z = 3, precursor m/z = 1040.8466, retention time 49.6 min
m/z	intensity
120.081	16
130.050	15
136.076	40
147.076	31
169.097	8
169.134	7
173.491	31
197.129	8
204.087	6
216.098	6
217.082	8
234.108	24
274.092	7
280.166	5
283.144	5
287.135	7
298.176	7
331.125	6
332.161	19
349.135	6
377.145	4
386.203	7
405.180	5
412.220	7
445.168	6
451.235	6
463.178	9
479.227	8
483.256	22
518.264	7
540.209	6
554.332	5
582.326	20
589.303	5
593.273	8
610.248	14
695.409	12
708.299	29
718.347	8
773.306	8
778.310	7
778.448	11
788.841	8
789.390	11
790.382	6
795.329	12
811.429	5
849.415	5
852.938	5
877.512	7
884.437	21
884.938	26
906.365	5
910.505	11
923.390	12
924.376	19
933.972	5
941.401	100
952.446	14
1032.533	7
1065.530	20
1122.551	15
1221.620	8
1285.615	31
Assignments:
ion	m/z
imm. F	120.081
y1-17	130.050
imm. Y	136.076
y1	147.076
int(PA)	169.097
int(PV-28)	169.134
int(PV)	197.129
y2-18	216.098
y2-17	217.082
y2	234.108
int(PVT-18)	280.166
int(TNA)	287.135
int(PVT)	298.176
y3-18	331.125
int(PAY)	332.161
y3	349.135
int(FND)	377.145
int(VTNA)	386.203
b3	405.180
int(PVTN)	412.220
y4-18	445.168
y4	463.178
int(PAYF)	479.227
int(PVTNA)	483.256
b4	518.264
int(YFND)	540.209
int(PVTNAV)	582.326
b5	589.303
int(PAYFN)	593.273
y5	610.248
int(PAYFND)	708.299
b6	718.347
y6	773.306
b7	789.390
b16^2+	884.437
b16^2+ M+1	884.938
y8-18	923.390
y8-17	924.376
b17^2+	933.972
y8	941.401
b8	952.446
b9	1065.530
b10	1122.551
b11-64	1221.620
b11	1285.615
Assignment: M[Oxidation]KEIAEAYLGYPVTNAVITVPAYFNDSQ
Match probability: 99%
PTMs: oxidation on M1
Calculated monoisotopic mass: 3119.5162 Da
Precursor mass error: +0.6 ppm
Share of listed intensity explained: 81%
From protein: Heat shock 70 kDa protein 1A (HSPA1A, P0DMV8)
Organism: Homo sapiens
Peptide ends: one end was not made by the enzyme

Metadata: Sample organism: Homo sapiens. Conditions of this sample: strain: SH-SY5Y; material: conditioned culture medium (secretome); genotype: wild type; medium: serum-free RPMI. The digesting enzyme was trypsin. Spectra were acquired by HCD fragmentation; the instrument was Orbitrap Fusion.